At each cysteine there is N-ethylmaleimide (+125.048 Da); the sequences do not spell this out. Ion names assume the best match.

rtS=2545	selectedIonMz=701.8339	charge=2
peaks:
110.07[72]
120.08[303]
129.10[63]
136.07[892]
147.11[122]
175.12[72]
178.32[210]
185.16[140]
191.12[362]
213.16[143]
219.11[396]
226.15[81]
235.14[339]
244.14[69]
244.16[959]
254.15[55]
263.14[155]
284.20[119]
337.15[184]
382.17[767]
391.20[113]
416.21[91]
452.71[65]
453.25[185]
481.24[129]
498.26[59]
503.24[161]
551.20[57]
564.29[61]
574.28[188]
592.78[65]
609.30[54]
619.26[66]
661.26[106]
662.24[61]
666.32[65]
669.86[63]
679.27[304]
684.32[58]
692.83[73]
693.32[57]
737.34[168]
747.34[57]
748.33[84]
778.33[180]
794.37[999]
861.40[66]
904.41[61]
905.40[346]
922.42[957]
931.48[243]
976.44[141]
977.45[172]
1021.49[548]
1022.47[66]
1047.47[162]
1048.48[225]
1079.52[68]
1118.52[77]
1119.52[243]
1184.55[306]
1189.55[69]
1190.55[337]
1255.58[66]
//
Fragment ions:
147.11  y1 +K
244.16  y2 +P
416.21  y4 +GD
503.24  y5 +S
574.28  y6 +A
737.34  y7 +Y
794.37  y8 +G
922.42  y9 +Q
1021.49  y10 +V
1184.55  y11 +Y
592.78  y11^2
1255.58  y12 +A
219.11  b2 +FA
382.17  b3 +Y
481.24  b4 +V
609.30  b5 +Q
666.32  b6 +G
129.10  y1-H2O
226.15  y2-H2O
904.41  y9-H2O
905.40  y9-NH3
452.71  y9-H2O^2
191.12  a2
453.25  a4
692.83  precursor-H2O^2
693.32  precursor-NH3^2
235.14  internal YV-CO
263.14  internal YV
391.20  internal YVQ
120.08  Imm-F
136.07  Imm-Y
Peptide call: FAYVQGYASGDPK (0.99)
Monoisotopic mass: 1401.6565 Da; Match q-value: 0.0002; Observed mass: 1401.653 Da

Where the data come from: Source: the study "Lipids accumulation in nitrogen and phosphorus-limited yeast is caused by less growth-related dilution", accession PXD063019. Organisms in this study: Yarrowia lipolytica and Rhodotorula toruloides. Experimental condition: strain: IFO0880; material: cells; method: label-free data-dependent acquisition, Orbitrap Fusion Lumos. Cleavage enzyme: trypsin. Fragmentation technique: HCD.